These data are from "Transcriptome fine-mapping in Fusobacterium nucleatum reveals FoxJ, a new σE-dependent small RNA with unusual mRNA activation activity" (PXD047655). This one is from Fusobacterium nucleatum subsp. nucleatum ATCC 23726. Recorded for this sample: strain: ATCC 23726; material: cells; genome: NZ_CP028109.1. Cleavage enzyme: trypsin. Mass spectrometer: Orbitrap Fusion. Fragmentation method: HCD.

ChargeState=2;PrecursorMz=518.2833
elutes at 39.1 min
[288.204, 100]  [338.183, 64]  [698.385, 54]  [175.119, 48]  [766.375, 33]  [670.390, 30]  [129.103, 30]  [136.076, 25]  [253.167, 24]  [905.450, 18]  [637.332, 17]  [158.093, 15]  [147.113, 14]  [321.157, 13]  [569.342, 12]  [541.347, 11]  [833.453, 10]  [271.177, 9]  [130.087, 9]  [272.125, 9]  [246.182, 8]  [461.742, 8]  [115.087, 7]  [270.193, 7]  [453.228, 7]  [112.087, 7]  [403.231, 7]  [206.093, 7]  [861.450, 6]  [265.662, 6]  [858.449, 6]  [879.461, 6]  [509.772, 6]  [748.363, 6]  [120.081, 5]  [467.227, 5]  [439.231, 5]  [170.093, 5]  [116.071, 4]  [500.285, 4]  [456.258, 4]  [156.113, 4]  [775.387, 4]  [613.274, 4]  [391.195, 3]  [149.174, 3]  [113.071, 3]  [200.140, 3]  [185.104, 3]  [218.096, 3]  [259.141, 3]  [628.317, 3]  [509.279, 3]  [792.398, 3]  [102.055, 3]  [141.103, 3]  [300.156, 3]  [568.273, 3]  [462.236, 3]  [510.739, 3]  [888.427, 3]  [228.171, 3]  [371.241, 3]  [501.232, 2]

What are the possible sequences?
IREGLEYR
Match probability: 99%

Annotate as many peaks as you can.
- immonium E, 102.055
- immonium R-NH3, 112.087
- immonium Y, 136.076
- y1-NH3, 158.093
- y1, 175.119
- b2-NH3, 253.167
- b2, 270.193
- int EGL, 300.156
- y2-NH3, 321.157
- y2, 338.183
- a3, 371.241
- b4-NH3, 439.231
- y7-NH3^2, 453.228
- b4, 456.258
- y7^2, 461.742
- y3, 467.227
- precursor-H2O^2, 509.279
- precursor-NH3^2, 509.772
- a5, 541.347
- b5, 569.342
- y5, 637.332
- a6, 670.390
- b6, 698.385
- y6-H2O, 748.363
- y6, 766.375
- a7, 833.453
- b7, 861.450
- y7-NH3, 905.450

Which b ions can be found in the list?
b2, b4, b5, b6 and b7.

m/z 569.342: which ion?
Identity of m/z 569.342: b5 - the first 5 residues (IREGL), charge 1+.

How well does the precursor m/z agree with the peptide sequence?
Error in ppm: +1.1 (calculated m/z 518.2827).